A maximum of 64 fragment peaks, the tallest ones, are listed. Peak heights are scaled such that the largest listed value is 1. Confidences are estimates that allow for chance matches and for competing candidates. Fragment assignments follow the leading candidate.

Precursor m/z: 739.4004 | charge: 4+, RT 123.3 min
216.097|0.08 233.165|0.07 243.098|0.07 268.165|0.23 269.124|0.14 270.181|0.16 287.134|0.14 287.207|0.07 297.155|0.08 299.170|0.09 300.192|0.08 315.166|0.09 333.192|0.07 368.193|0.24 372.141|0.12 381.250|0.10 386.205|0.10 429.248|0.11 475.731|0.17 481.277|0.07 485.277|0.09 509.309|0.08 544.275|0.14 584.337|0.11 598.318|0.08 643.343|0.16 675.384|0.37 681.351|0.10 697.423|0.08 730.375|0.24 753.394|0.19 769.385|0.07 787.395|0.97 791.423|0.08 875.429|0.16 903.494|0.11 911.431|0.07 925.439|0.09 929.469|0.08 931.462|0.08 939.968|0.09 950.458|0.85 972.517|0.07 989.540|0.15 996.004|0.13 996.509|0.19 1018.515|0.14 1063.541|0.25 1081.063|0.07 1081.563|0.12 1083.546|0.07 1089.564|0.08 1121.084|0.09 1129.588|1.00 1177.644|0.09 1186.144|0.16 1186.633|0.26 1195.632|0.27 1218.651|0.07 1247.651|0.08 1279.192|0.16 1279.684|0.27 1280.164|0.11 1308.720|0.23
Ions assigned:
  216.097 internal QS
  268.165 internal LPG
  269.124 internal AQS-18
  270.181 b3
  287.134 internal AQS
  297.155 internal QSV-18
  299.170 internal VAQ
  300.192 internal SVL
  315.166 internal QSV
  381.250 internal LPGI
  386.205 internal VAQS
  429.248 y4
  475.731 y9(2+)
  485.277 b5
  509.309 internal PGILQ
  544.275 y5
  584.337 b6
  643.343 y6
  697.423 b7
  730.375 y7
  753.394 y22(3+)
  769.385 y8-18
  787.395 y8
  875.429 y17(2+)
  950.458 y9
  996.004 y19(2+)
  996.509 y19(2+) 13C
  1063.541 y10
  1081.063 y21(2+)
  1081.563 y21(2+) 13C
  1121.084 y22-17(2+)
  1129.588 y22(2+)
  1186.144 y23(2+)
  1247.651 y12
  1279.192 y25(2+)
  1279.684 y25(2+) 13C
Suggested sequence: VVAQSVLPGILQGDKSDALLYGSVDN[-17.0265]GKK - tentative
Observed mass: 2953.572 Da

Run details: Sample origin: Arabidopsis thaliana. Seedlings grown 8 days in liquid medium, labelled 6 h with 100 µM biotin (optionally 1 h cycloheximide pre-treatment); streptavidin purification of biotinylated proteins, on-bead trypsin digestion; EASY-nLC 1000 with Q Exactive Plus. Sample conditions: material: seedlings; time: 8 days growth, 6 h biotin labelling; medium: liquid medium; extract: streptavidin-purified biotinylated proteins, on-bead trypsin digest. Proteolytic enzyme: trypsin. Spectrometer: Q Exactive Plus.